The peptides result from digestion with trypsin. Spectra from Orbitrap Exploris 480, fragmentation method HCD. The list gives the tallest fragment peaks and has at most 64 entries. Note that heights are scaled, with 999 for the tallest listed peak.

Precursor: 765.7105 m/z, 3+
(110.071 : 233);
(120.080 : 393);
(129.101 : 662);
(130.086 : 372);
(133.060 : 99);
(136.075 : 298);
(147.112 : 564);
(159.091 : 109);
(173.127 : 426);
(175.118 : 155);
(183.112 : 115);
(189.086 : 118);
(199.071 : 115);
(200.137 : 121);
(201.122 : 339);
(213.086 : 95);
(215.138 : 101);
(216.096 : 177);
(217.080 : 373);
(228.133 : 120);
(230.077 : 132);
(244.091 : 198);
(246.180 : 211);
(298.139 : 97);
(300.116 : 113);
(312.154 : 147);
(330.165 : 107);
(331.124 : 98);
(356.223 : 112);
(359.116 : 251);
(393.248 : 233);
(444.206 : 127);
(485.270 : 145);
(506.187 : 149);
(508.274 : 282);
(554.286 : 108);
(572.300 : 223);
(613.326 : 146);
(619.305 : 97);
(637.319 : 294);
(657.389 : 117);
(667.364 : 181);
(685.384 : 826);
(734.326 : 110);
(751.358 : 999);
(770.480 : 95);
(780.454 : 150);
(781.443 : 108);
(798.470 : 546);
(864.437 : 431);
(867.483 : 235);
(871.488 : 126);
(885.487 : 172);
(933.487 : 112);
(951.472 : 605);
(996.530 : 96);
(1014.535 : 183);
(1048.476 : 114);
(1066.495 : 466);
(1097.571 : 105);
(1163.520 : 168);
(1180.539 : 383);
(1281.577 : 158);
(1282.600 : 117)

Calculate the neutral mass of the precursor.
The m/z less the proton mass (1.00728), all multiplied by 3, is 2294.110 Da.

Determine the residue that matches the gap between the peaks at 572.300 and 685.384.
The match is leucine or isoleucine (L/I): gap 113.084, residue mass 113.084.

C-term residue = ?
The residue is lysine (K).

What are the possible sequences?
#1 KNLESLLSETNDSINEDFVK (0.99)

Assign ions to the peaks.
147.11 -> y1; 246.18 -> y2; 393.25 -> y3; 508.27 -> y4; 637.32 -> y5; 751.36 -> y6; 864.44 -> y7; 951.47 -> y8; 1066.50 -> y9; 1180.54 -> y10; 1281.58 -> y11; 356.22 -> b3; 485.27 -> b4; 572.30 -> b5; 685.38 -> b6; 798.47 -> b7; 885.49 -> b8; 1014.54 -> b9; 129.10 -> y1-H2O; 130.09 -> y1-NH3; 619.31 -> y5-H2O; 734.33 -> y6-NH3; 1048.48 -> y9-H2O; 1163.52 -> y10-NH3; 554.29 -> b5-H2O; 667.36 -> b6-H2O; 780.45 -> b7-H2O; 781.44 -> b7-NH3; 867.48 -> b8-H2O; 996.53 -> b9-H2O; 1097.57 -> b10-H2O; 657.39 -> a6; 173.13 -> internal SL-CO; 183.11 -> internal SL-H2O; 189.09 -> internal ES-CO; 199.07 -> internal ES-H2O; 200.14 -> internal NL-CO; 201.12 -> internal SL; 216.10 -> internal TN; 217.08 -> internal ES; 228.13 -> internal NL; 230.08 -> internal ND; 244.09 -> internal NE; 312.15 -> internal LES-H2O; 330.17 -> internal LES; 331.12 -> internal TND; 359.12 -> internal NED; 444.21 -> internal NLES; 506.19 -> internal NEDF; 120.08 -> imm(F)

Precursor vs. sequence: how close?
We calculate m/z 765.7165, so the error is -7.9 ppm.